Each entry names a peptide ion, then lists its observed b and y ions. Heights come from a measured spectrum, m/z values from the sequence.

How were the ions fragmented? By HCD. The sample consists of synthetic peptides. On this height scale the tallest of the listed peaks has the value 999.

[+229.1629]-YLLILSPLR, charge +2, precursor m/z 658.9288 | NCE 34
175.119; 999 <y1> / 385.256; 160 <y3> / 393.234; 829 <b1> / 472.288; 230 <y4> / 506.318; 719 <b2> /
585.372; 280 <y5> / 619.402; 889 <b3> / 698.456; 509 <y6> / 732.486; 999 <b4> / 811.540; 579 <y7> /
845.570; 559 <b5> / 924.624; 789 <y8> / 932.602; 709 <b6> / 1142.739; 230 <b8>

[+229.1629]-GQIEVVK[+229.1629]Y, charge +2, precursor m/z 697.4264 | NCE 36
182.081; 30 <y1> / 287.192; 190 <b1> / 415.250; 490 <b2> / 528.334; 330 <b3> / 539.339; 519 <y2> /
606.889; 370 <b7^2+> / 638.407; 380 <y3> / 657.377; 999 <b4> / 737.476; 300 <y4> / 756.445; 829 <b5> /
855.514; 649 <b6> / 866.518; 360 <y5> / 979.603; 170 <y6> / 1107.661; 70 <y7>

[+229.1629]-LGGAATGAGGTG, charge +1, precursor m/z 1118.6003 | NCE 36
177.087; 20 <y2> / 234.108; 10 <y3> / 343.254; 549 <b1> / 362.167; 20 <y5> / 400.276; 310 <b2> /
419.188; 20 <y6> / 457.297; 559 <b3> / 520.236; 40 <y7> / 528.334; 999 <b4> / 599.371; 719 <b5> /
700.419; 360 <b6> / 757.441; 410 <b7> / 828.478; 230 <b8> / 885.499; 130 <b9> / 942.521; 80 <b10> /
1043.568; 30 <b11>

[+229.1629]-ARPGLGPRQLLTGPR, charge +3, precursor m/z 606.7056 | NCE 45
165.100; 40 <y3^2+> / 175.119; 999 <y1> / 272.172; 200 <y2> / 301.207; 210 <b1> / 306.195; 30 <b4^2+> /
329.193; 220 <y3> / 391.248; 100 <b6^2+> / 430.241; 260 <y4> / 439.774; 40 <b7^2+> / 457.308; 120 <b2> /
517.825; 330 <b8^2+> / 543.325; 350 <y5> / 547.825; 40 <y10^2+> / 581.854; 60 <b9^2+> / 604.367; 30 <y11^2+> /
611.383; 50 <b4> / 638.396; 120 <b10^2+> / 656.409; 290 <y6> / 681.404; 240 <y13^2+> / 694.938; 40 <b11^2+> /
745.462; 70 <b12^2+> / 773.973; 60 <b13^2+> / 781.488; 50 <b6> / 784.468; 300 <y7> / 822.499; 280 <b14^2+> /
878.541; 70 <b7>

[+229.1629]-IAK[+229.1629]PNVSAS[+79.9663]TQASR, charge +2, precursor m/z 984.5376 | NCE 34
175.119; 210 <y1> / 262.151; 110 <y2> / 333.188; 110 <y3> / 343.254; 370 <b1> / 414.291; 230 <b2> /
461.247; 100 <y4> / 562.294; 330 <y5> / 729.293; 40 <y6> / 771.549; 999 <b3> / 813.414; 30 <y13^2+> /
982.645; 70 <b5> / 986.430; 40 <y9> / 1081.713; 80 <b6> / 1168.745; 60 <b7> / 1197.526; 70 <y11> /
1239.782; 40 <b8>

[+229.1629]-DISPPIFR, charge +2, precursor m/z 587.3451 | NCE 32
175.119; 999 <y1> / 322.187; 100 <y2> / 345.197; 529 <b1> / 458.281; 260 <b2> / 545.313; 819 <b3> /
629.377; 360 <y5> / 716.409; 440 <y6> / 829.493; 799 <y7> / 852.503; 729 <b6> / 999.571; 450 <b7>

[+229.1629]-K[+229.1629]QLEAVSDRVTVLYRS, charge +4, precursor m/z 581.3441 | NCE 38
106.050; 113 <y1> / 294.218; 396 <b1^2+> / 358.247; 339 <b2^2+> / 414.789; 396 <b3^2+> / 425.214; 207 <y3> /
479.310; 547 <b4^2+> / 495.965; 565 <b9^3+> / 497.296; 886 <y8^2+> / 514.829; 867 <b5^2+> / 538.298; 415 <y4> /
562.670; 264 <b11^3+> / 564.363; 735 <b6^2+> / 595.693; 565 <b12^3+> / 607.879; 207 <b7^2+> / 633.387; 641 <b13^3+> /
637.367; 358 <y5> / 665.393; 999 <b8^2+> / 683.378; 641 <y12^2+> / 687.742; 339 <b14^3+> / 738.414; 603 <y6> /
747.899; 302 <y13^2+> / 804.441; 320 <y14^2+> / 837.483; 377 <y7> / 868.471; 207 <y15^2+>

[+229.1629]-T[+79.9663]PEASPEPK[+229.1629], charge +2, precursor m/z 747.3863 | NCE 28
376.276; 40 <y1> / 411.184; 999 <b1> / 473.328; 370 <y2> / 542.298; 20 <y8^2+> / 637.280; 60 <b3> /
699.424; 240 <y4> / 708.317; 80 <b4> / 786.456; 110 <y5> / 795.349; 40 <b5> / 857.493; 70 <y6> /
986.536; 10 <y7> / 1021.444; 100 <b7> / 1083.588; 719 <y8>

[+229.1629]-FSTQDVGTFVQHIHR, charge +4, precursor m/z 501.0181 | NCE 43
175.119; 999 <y1> / 188.112; 50 <y4^3+> / 281.664; 150 <y4^2+> / 312.178; 739 <y2> / 345.693; 50 <y5^2+> /
377.239; 929 <b1> / 395.228; 160 <y6^2+> / 425.262; 559 <y3> / 464.271; 889 <b2> / 468.762; 150 <y7^2+> /
519.286; 100 <y8^2+> / 547.796; 190 <y9^2+> / 562.321; 799 <y4> / 565.318; 549 <b3> / 690.379; 749 <y5> /
693.377; 110 <b4> / 789.448; 370 <y6> / 808.404; 629 <b5> / 936.516; 160 <y7> / 1037.564; 30 <y8> /
1094.585; 80 <y9>

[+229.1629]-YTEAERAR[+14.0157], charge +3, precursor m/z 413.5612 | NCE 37
189.135; 889 <y1> / 208.640; 410 <y3^2+> / 260.172; 390 <y2> / 308.680; 999 <y5^2+> / 373.201; 110 <y6^2+> /
393.234; 609 <b1> / 416.273; 100 <y3> / 423.725; 290 <y7^2+> / 490.256; 160 <b6^2+> / 494.281; 709 <b2> /
623.324; 779 <b3> / 694.361; 250 <b4>

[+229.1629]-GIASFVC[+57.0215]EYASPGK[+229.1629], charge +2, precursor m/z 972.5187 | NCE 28
287.192; 60 <b1> / 376.276; 80 <y1> / 400.276; 250 <b2> / 471.313; 250 <b3> / 530.350; 999 <y3> /
558.345; 160 <b4> / 617.382; 460 <y4> / 688.419; 250 <y5> / 705.413; 230 <b5> / 804.482; 350 <b6> /
851.482; 250 <y6> / 964.512; 120 <b7> / 980.525; 110 <y7> / 1093.555; 200 <b8> / 1140.556; 280 <y8> /
1239.624; 170 <y9> / 1256.618; 180 <b9> / 1327.655; 220 <b10> / 1386.693; 70 <y10> / 1414.687; 430 <b11> /
1473.724; 130 <y11> / 1544.762; 70 <y12>

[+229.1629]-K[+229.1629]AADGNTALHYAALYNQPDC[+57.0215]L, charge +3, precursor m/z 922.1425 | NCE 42
292.133; 240 <y2> / 294.218; 10 <b1^2+> / 365.255; 10 <b3^2+> / 407.159; 30 <y3> / 422.768; 180 <b4^2+> /
451.279; 20 <b5^2+> / 504.212; 110 <y4> / 508.300; 120 <b6^2+> / 558.824; 400 <b7^2+> / 587.428; 90 <b1> /
594.343; 999 <b8^2+> / 650.885; 829 <b9^2+> / 658.465; 30 <b2> / 719.414; 280 <b10^2+> / 729.502; 30 <b3> /
800.946; 90 <b11^2+> / 836.465; 90 <b12^2+> / 844.529; 160 <b4> / 871.983; 50 <b13^2+> / 1015.594; 40 <b6> /
1116.641; 50 <b7> / 1187.678; 120 <b8> / 1300.763; 160 <b9>